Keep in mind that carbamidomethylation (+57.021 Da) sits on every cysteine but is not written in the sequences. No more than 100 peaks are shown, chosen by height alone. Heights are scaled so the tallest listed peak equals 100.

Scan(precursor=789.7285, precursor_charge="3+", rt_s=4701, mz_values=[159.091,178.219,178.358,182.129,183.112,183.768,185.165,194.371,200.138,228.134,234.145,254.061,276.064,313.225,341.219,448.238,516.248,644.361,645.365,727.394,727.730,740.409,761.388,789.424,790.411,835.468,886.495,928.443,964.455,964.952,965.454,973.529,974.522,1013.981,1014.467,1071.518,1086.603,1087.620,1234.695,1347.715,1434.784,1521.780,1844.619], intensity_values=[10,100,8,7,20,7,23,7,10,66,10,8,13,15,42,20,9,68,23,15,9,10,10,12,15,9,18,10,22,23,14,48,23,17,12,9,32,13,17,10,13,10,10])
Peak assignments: 234.15 = y2 +SK; 448.24 = y4 +DV; 644.36 = y6 +PV; 886.50 = y7 +K[GG]; 973.53 = y8 +S; 1086.60 = y9 +L; 1347.72 = y11 +NF; 1521.78 = y13 +SS; 761.39 = y13(2+); 964.46 = y16(2+) +CDM; 1013.98 = y17(2+) +V; 228.13 = b3 +GAV; 341.22 = b4 +L; 200.14 = a3; 313.23 = a4; 276.06 = CD internal; 645.37 = y6+i; 964.95 = y16(2+)+i; 965.45 = y16(2+)+2i
ID: GAVLVCDMSSNFLSK[GG]PVDVSK [99%]
Elemental formula: C101H167N27O34S2
Error: +1.1 ppm
Intensity explained: 56%
Bond coverage: 11 of 20
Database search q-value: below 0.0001
Species: Homo sapiens
Observed mass: 2366.164 Da
Order taken from the database: G1-V3, C6-M8, N11-F12, P16-V17, D18-V19, S20-K21

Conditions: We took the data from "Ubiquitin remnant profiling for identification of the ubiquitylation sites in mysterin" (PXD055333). Origin (species): Homo sapiens. Recorded for this sample: strain: HEK293T; material: cells; genotype: mysterin RZ finger mutant (H4509A) overexpression; extract: K-ε-GG ubiquitin remnant peptide enrichment. Proteolysis: trypsin. The fragmentation method was HCD, and the measurements were made on Orbitrap Fusion Lumos.